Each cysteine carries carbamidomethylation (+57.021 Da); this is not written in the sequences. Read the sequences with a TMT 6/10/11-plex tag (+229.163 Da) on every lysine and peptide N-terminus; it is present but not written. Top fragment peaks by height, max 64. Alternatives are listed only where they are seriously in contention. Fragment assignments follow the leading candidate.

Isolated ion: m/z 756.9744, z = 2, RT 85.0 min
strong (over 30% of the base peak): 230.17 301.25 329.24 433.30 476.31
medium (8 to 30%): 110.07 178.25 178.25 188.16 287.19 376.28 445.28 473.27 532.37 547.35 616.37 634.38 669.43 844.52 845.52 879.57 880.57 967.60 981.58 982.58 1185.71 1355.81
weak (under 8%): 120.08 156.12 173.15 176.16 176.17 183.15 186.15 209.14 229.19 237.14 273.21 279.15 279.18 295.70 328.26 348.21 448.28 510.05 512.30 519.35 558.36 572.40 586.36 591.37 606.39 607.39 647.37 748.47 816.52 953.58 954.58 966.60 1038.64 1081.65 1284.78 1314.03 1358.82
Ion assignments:
ion	m/z
imm. H	110.07
imm. F	120.08
HV-CO internal	209.14
tag ion	230.17
HV internal	237.14
a1	301.25
b1	329.24
PIH internal	348.21
y1	376.28
y2	433.30
b2	476.31
a3	519.35
y3	532.37
b3	547.35
a4	606.39
b4-H2O	616.37
b4	634.38
y4	669.43
a6	816.52
b6	844.52
b6 isotope	845.52
y6	879.57
a7	953.58
y7	966.60
b7	981.58
Best match: VFASPIHVGK (very high)
Chemical formula: C66[13C]8H119N15[15N]2O16 | Bonds covered: 8 of 9 | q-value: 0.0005 | Protein's organism: Desulfitobacterium hafniense | Precursor neutral mass: 1511.934 Da | Order taken from the database: P5-I6

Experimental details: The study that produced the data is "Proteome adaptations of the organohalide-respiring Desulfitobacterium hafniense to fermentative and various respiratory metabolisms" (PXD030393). Taxon: Desulfitobacterium hafniense DCB-2. Sample conditions: strain: DCB-2; material: cells; extract: OFF-Gel peptide fraction; fraction: 12. Protein cleavage by trypsin. Peptides were fragmented with HCD and the spectra were recorded on Orbitrap Fusion Lumos.